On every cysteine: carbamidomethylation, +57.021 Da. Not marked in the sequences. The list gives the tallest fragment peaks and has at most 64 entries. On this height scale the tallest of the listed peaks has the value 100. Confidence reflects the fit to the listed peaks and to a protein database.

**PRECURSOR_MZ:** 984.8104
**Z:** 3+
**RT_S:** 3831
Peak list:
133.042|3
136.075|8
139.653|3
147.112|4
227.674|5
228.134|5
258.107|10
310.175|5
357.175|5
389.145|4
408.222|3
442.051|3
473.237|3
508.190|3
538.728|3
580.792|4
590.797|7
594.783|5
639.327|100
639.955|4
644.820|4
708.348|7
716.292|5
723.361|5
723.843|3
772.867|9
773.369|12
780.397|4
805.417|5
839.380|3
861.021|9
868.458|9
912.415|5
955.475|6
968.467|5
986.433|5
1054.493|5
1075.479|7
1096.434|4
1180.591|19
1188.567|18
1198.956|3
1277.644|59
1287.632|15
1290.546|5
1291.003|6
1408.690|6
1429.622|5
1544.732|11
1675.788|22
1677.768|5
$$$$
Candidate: VSGDYGHPVYIVQEMPPQSPANIYYK
Chance of being right: 99%
Mods: none
Mass error: -2.4 ppm
Share of listed intensity explained: 77%
Order not fixed by the main ion series: V1-H7, P8-V9, P17-Q18, P20-I23
Peak identities: Y immonium = 136.075, y1 = 147.112, VQ internal = 228.134, QE internal = 258.107, y2 = 310.175, VQE internal = 357.175, QEM internal = 389.145, y3 = 473.237, y10++ = 590.797, b11++ = 594.783, y11++ = 639.327, b13++ = 708.348, b7 = 716.292, b14++ = 772.867, b14++ M+1 = 773.369, y7 = 868.458, b9 = 912.415, y8 = 955.475, b10 = 1075.479, y10 = 1180.591, b11 = 1188.567, y11 = 1277.644, b12 = 1287.632, y12 = 1408.690, b14 = 1544.732, b15 = 1675.788

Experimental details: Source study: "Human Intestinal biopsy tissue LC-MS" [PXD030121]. The sample was taken from Homo sapiens. Sample details: material: colon biopsy tissue; clinical group: severe ulcerative colitis; treatment: none (no infliximab history). Cleavage enzyme: trypsin. Instrument and fragmentation method: Orbitrap Exploris 480, HCD.